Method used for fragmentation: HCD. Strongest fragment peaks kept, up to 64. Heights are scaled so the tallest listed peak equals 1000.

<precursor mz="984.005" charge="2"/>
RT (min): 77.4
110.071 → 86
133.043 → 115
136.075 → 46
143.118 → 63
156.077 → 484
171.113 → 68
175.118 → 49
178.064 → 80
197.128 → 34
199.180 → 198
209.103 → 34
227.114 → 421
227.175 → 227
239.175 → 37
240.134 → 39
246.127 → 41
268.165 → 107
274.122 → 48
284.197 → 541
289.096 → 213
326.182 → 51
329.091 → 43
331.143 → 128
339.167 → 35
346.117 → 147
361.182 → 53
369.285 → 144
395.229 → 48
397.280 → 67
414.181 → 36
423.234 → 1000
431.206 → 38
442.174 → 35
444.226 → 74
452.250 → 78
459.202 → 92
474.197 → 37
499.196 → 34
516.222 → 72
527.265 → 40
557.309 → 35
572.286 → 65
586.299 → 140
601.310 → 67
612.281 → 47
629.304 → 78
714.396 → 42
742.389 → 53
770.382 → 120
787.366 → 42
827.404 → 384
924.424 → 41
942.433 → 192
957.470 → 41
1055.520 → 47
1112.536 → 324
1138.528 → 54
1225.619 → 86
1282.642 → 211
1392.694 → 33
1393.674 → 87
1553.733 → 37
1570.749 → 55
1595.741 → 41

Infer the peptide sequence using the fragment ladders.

The neutral mass of the precursor (m/z 984.005, 2+) is 1965.995 Da.

The y ions, taken from the C-terminus, build up from water plus a proton (19.018):
y1 156.077: +137.059 = H
y2 227.114: +71.037 = A
y3 326.182: +99.068 = V
y4 423.234: +97.052 = P
y5 586.299: +163.065 = Y
y7 770.382: +184.083 = a gap, perhaps P + S
y8 827.404: +57.022 = G
y9 942.433: +115.029 = D
y10 1055.520: +113.087 = L/I
y11 1112.536: +57.016 = G
y12 1225.619: +113.083 = L/I
y13 1282.642: +57.023 = G
From: last y ion; to: whole peptide (MH+); difference: 684.36 = a stretch of undetermined residues

b ions read from the N-terminal end; the starting point is a proton (1.007):
b2 227.175: +226.168 = maybe L/I + L/I
b3 284.197: +57.022 = G
b4 397.280: +113.083 = L/I
b5 557.309: +160.029 = C(+57.02)
b7 742.389: +185.080 = a gap, perhaps A + N, or G + Q

Joining the ladders at b 557.309 and y 1282.642: 128.06 = Q

What the steps support is [226.168 Da]GLC[Carbamidomethyl]QGLGLDG[184.083 Da]YPVAH; they leave the rest open. I and L are not distinguished.

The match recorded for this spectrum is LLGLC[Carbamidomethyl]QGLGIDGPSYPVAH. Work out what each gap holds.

226.168 Da is LL, whose residues add up to 226.168.
184.083 Da is PS, whose residues add up to 184.085.
Its calculated mass is 1965.998 Da, and the precursor gives 1965.995.

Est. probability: 99%
Fragment assignments:
- 110.07: Imm-H
- 133.04: Imm-C(cam)
- 136.08: Imm-Y
- 143.12: internal LG-CO
- 156.08: y1
- 171.11: internal LG
- 197.13: internal PV
- 199.18: a2
- 209.10: y2-H2O
- 227.11: y2
- 227.18: b2
- 246.13: internal LC[Carbamidomethyl]-CO
- 268.17: internal PVA
- 274.12: internal LC[Carbamidomethyl]
- 284.20: b3
- 289.10: internal C[Carbamidomethyl]Q
- 326.18: y3
- 331.14: internal GLC[Carbamidomethyl]
- 346.12: internal C[Carbamidomethyl]QG
- 369.29: a4
- 397.28: b4
- 423.23: y4
- 444.23: internal LGLC[Carbamidomethyl]
- 459.20: internal GLC[Carbamidomethyl]Q
- 557.31: b5
- 586.30: y5
- 714.40: a7
- 742.39: b7
- 770.38: y7
- 827.40: y8
- 924.42: y9-H2O
- 942.43: y9
- 1055.52: y10
- 1112.54: y11
- 1225.62: y12
- 1282.64: y13
- 1392.69: y14-H2O
- 1393.67: y14-NH3